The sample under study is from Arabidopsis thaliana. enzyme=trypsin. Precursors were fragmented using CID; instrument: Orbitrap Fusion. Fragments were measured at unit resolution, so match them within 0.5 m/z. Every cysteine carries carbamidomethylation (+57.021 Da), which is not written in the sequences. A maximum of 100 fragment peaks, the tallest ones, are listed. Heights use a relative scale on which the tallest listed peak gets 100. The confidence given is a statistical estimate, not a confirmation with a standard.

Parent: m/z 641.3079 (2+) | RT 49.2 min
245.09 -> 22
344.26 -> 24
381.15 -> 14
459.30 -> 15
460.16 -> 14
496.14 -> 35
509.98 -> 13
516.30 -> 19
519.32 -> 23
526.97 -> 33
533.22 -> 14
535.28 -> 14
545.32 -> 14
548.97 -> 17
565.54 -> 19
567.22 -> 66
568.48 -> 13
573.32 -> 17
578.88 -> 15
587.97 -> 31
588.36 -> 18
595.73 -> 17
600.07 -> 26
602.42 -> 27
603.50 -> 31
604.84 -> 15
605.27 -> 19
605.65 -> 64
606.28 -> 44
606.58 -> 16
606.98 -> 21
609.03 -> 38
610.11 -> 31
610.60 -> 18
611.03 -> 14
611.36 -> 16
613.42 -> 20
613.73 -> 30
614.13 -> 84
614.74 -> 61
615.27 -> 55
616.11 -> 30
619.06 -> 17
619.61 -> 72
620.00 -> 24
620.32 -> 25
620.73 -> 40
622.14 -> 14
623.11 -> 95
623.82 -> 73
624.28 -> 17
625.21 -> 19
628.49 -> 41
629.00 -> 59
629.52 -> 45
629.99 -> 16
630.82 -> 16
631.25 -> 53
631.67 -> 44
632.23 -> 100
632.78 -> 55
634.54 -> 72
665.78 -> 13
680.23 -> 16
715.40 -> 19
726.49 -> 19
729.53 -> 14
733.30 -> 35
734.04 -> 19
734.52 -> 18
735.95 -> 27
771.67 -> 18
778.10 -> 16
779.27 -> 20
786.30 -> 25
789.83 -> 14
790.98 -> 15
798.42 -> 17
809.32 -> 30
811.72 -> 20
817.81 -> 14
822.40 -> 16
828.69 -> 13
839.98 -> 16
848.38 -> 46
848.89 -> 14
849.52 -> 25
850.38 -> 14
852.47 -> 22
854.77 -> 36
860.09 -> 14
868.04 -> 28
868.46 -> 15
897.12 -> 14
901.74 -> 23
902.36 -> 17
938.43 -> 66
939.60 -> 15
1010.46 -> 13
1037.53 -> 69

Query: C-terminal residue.
Lysine, symbol K.

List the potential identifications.
MLVEELADM[+15.9949]SK
Confidence: almost certain

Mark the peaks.
b_2: 245.09
b_3: 344.26
y_3: 381.15
y_4: 496.14
y_5: 567.22
b_5: 602.42
p-H2O^2+: 632.23
y_6: 680.23
b_6: 715.40
b_7: 786.30
y_7: 809.32
y_8: 938.43
y_8 isotope: 939.60
y_9: 1037.53